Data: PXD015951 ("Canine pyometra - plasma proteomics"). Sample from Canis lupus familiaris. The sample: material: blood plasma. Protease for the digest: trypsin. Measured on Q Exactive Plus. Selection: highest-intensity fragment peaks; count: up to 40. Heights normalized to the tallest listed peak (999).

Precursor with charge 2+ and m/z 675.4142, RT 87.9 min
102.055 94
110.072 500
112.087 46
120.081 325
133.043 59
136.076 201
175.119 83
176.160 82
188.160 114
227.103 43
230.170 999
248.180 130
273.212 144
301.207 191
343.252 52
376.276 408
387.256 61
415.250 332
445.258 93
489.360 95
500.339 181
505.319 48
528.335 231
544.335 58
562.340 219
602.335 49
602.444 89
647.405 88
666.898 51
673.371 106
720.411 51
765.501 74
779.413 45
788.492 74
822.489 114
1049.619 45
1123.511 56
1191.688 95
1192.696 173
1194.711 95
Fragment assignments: 376.276 y1, 505.319 y2, 562.340 y3, 822.489 y5, 1049.619 y7, 301.207 b1, 415.250 b2, 528.335 b3, 788.492 b5, 544.335 y3-H2O, 273.212 a1, 387.256 a2, 500.339 a3, 666.898 precursor-NH3++, 102.055 Imm-E, 120.081 Imm-F, 230.170 intact tag
Ranking:
1. (tmt)-ANLFLGEK(tmt) 0.99
Calculated monoisotopic mass: 1348.8120 Da; Mass error: +1.3 ppm; Share of listed intensity explained: 60%; Backbone bonds with an ion: 6 of 7; Order not shown by the fragments: F4-L5